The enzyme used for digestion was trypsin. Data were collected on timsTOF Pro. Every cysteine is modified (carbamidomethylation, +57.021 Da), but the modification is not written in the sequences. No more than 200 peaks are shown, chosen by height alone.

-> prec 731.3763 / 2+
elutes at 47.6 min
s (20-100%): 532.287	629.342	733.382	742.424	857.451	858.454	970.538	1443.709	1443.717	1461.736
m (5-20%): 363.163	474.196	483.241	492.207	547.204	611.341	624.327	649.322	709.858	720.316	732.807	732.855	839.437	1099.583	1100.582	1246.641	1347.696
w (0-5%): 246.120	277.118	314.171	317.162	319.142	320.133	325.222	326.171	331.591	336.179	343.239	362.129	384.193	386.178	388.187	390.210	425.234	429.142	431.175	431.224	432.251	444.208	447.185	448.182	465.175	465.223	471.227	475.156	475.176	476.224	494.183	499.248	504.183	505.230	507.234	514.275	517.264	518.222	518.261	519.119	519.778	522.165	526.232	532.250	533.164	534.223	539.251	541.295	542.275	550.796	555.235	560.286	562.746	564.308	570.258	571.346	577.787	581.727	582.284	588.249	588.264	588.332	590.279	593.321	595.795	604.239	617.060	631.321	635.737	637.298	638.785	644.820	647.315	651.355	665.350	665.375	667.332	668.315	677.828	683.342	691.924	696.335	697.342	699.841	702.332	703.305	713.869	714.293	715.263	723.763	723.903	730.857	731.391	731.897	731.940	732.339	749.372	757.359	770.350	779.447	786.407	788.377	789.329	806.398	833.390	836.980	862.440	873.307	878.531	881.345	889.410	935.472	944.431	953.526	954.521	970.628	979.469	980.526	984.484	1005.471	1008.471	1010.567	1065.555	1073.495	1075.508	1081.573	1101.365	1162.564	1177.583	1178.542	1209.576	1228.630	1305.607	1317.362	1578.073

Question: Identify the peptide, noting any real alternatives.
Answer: NTFEIDLPPCKK
Confidence: 0.99
Next best: none in contention

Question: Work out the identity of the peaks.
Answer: 532.287 -> y4+ | 629.342 -> y5+ | 742.424 -> y6+ | 857.451 -> y7+ | 970.538 -> y8+ | 1099.583 -> y9+ | 1246.641 -> y10+ | 1347.696 -> y11+ | 363.163 -> b3+ | 492.207 -> b4+ | 720.316 -> b6+ | 833.390 -> b7+ | 514.275 -> y4-H2O+ | 839.437 -> y7-H2O+ | 1081.573 -> y9-H2O+ | 541.295 -> y9-H2O++ | 1228.630 -> y10-H2O+ | 665.350 -> y11-H2O++ | 474.196 -> b4-H2O+ | 475.176 -> b4-NH3+ | 588.264 -> b5-NH3+ | 649.322 -> b11-H2O++ | 1461.736 -> prec+ | 277.118 -> internal-FE | 326.171 -> internal-DLP | 505.230 -> internal-FEID | 858.454 -> y7+ isotope | 1100.582 -> y9+ isotope

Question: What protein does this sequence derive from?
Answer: Vitellogenin 3, phosvitinless isoform X1 (vtg3, A0A1S3T3I9, Salmo salar), residues 891 to 902; it is shared, with other genes numbering 1.